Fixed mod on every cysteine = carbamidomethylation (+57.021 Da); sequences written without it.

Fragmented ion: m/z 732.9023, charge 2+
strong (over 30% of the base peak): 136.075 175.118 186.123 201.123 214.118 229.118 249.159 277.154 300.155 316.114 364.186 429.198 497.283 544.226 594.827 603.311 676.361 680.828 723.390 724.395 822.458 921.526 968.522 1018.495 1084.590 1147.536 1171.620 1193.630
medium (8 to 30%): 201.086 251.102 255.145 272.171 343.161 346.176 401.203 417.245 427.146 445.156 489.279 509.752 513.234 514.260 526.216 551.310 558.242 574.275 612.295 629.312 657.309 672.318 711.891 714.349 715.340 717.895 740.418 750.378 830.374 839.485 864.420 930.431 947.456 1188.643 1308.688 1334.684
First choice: IYSYVVSRPQPR
Estimated confidence: 0.99
Modifications: none
Molecular formula: C67H105N19O18
Theoretical neutral mass: 1463.7885 Da
Precursor mass error: +1.1 ppm
Matched intensity: 43%
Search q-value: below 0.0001
Source protein: FAS-associated factor 2 (FAF2, Q96CS3)
Residues: 78-89
Species: Homo sapiens
Precursor neutral mass: 1463.790 Da
Annotation:
y1 175.118
y2 272.171
y4 497.283
y6 740.418
y7 839.485
y9²⁺ 551.310
y10 1188.643
y10²⁺ 594.827
y11²⁺ 676.361
b2 277.154
b3 364.186
b8 968.522
b10 1193.630
y2-NH3 255.145
y6-NH3 723.390
y7-NH3 822.458
y8-NH3 921.526
y9-NH3 1084.590
y10-NH3 1171.620
y11-NH3 1334.684
b3-H2O 346.176
a2 249.159
int(YS) 251.102
int(YSYV) 513.234
Y immonium 136.075

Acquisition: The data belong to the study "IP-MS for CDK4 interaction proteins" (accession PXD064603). Sample: Homo sapiens. Sample conditions: strain: HEK-293T; material: cells; genotype: Flag-CDK4 overexpression; treatment: anti-Flag immunoprecipitation; time: 48 h after transfection; extract: Flag M2-agarose pull-down, SDS-PAGE. The proteins underwent trypsin digestion. The fragmentation method was HCD, and the measurements were made on Orbitrap Fusion Lumos.